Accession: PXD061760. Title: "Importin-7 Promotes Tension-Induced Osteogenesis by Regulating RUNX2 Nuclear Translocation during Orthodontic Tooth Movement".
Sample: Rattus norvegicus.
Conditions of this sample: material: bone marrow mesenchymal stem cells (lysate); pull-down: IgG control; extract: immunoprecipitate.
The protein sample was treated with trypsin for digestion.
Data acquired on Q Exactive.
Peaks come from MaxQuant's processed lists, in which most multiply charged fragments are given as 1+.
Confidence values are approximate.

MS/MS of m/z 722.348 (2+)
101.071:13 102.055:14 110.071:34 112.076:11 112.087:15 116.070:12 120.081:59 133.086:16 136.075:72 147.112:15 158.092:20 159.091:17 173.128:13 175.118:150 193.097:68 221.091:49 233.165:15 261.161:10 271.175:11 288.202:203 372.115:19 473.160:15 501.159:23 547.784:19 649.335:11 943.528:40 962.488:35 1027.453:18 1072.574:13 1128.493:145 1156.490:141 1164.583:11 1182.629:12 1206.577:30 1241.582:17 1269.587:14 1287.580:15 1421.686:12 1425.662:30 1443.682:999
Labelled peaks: y1 (175.118); y2 (288.202); y7 (943.528); y8 (1072.574); b2 (221.091); b3 (372.115); b4 (501.159); b8 (1027.453); b9 (1156.490); y1-NH3 (158.092); y2-NH3 (271.175); y9-NH3 (1206.577); a2 (193.097); a4 (473.160); a9 (1128.493); parent (1443.682); immonium E (102.055); immonium R-NH3 (112.087); immonium Y (136.075); immonium W (159.091)
Match: GYEEWLLNEIR and a sodium ion in place of a proton (+21.982 Da), position not fixed by the fragments (highly likely)